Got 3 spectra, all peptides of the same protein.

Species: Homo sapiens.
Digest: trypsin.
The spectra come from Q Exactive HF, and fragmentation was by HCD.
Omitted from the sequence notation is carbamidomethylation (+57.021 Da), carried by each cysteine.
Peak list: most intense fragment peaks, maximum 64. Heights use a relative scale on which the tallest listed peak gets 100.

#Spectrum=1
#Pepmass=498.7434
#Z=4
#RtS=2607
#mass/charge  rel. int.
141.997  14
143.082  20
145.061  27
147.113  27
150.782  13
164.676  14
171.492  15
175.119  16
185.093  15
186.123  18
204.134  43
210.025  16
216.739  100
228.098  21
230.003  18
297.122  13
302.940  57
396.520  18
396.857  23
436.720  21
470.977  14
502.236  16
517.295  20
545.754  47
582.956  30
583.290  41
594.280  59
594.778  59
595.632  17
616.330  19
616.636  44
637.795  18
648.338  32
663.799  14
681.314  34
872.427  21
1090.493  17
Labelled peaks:
145.061	b2
147.113	y1
185.093	internal SP
186.123	y2-H2O
204.134	y2
228.098	b3-H2O
396.520	y11 3+
396.857	y11 3+ isotope
436.720	y8 2+
502.236	y9 2+
517.295	y5
545.754	y10 2+
582.956	y17 3+
583.290	y17 3+ isotope
594.280	y11 2+
594.778	y11 2+ isotope
616.636	y18 3+
637.795	y12 2+
648.338	y6
663.799	b14-H2O 2+
681.314	y13 2+
872.427	y8
1090.493	y10
Likeliest peptide: GSTGSLKSSPSMSHMEALGK [99%]

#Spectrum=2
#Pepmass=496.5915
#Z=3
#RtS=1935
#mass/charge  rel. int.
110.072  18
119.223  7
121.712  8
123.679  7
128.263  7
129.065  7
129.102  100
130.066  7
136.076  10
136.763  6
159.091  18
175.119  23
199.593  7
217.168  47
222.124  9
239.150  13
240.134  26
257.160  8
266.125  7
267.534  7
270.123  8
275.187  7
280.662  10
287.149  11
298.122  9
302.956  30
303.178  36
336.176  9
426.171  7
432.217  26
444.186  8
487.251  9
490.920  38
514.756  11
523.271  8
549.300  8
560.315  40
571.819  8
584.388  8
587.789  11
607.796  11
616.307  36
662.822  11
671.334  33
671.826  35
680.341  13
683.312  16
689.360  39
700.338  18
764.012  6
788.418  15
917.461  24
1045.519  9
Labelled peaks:
159.091	imm W
175.119	y1
222.124	b3 2+
239.150	b2-H2O
240.134	b2-NH3
257.160	b2
280.662	y4 2+
303.178	y2
336.176	y5-H2O 2+
432.217	y3
444.186	internal WQE
490.920	precursor-NH3 3+
514.756	y8-NH3 2+
523.271	y8 2+
560.315	y4
607.796	y9-NH3 2+
616.307	y9 2+
671.334	y5-H2O
671.826	y10-NH3 2+
680.341	y10 2+
683.312	b5-NH3
689.360	y5
700.338	b5
788.418	y6
917.461	y7
1045.519	y8
Likeliest peptide: KQWQEVEKEQR [99%]

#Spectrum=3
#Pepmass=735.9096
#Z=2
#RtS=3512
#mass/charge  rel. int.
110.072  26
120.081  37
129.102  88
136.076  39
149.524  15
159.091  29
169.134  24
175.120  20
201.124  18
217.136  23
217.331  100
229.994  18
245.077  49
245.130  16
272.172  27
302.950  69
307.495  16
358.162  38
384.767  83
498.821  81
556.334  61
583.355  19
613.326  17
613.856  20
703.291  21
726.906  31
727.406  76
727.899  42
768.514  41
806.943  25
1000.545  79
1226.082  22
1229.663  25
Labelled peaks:
175.120	y1
217.136	a2
245.130	b2
272.172	y2
384.767	y6 2+
498.821	y8 2+
556.334	y9 2+
613.856	y10 2+
703.291	b6
726.906	precursor-H2O 2+
727.406	precursor-NH3 2+
768.514	y6
Likeliest peptide: LMDDLDKVLRPR [99%]

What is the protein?
Calmodulin-regulated spectrin-associated protein 3 (CAMSAP3, Q9P1Y5).

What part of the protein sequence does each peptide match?
GSTGSLKSSPSMSHMEALGK (372-391), KQWQEVEKEQR (921-931), LMDDLDKVLRPR (990-1001).

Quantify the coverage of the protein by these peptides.
43 of 1249 residues covered (3%).